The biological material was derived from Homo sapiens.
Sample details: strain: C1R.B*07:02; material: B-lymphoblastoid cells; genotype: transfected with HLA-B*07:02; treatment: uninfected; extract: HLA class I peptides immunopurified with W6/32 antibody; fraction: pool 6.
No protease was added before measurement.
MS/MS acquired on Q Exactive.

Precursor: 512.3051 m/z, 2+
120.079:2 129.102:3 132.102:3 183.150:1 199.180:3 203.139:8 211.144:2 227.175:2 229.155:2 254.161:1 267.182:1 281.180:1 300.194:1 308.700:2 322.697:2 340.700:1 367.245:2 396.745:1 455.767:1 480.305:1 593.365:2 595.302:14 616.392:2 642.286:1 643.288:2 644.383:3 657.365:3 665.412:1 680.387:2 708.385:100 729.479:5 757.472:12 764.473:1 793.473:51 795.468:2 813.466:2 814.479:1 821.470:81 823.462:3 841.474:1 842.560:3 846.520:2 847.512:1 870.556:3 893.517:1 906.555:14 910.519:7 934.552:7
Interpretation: LPRPPM[Oxidation]LLA
Confidence: 99%
Runners-up: nothing close
Modifications: oxidation on M6
Molecular formula: C47H82N12O11S
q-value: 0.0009
Protein match: Beta-hexosaminidase subunit beta (HEXB, P07686)
Measured neutral mass: 1022.596 Da
Order taken from the database: none
Annotation: a2 at 183.150, internal LL-CO at 199.180, y2 at 203.139, b2 at 211.144, internal LL at 227.175, internal PR at 254.161, b5^2 at 281.180, b3 at 367.245, y8^2 at 455.767, precursor-CH4SO^2 at 480.305, y6-CH4SO at 593.365, internal PRPPM[Oxidation] at 595.302, b6-CH4SO at 644.383, y6 at 657.365, a6 at 680.387, b6 at 708.385, b7-CH4SO at 757.472, a7 at 793.473, y7 at 813.466, b7 at 821.470, y8-CH4SO at 846.520, b8-CH4SO at 870.556, a8 at 906.555, y8 at 910.519, b8 at 934.552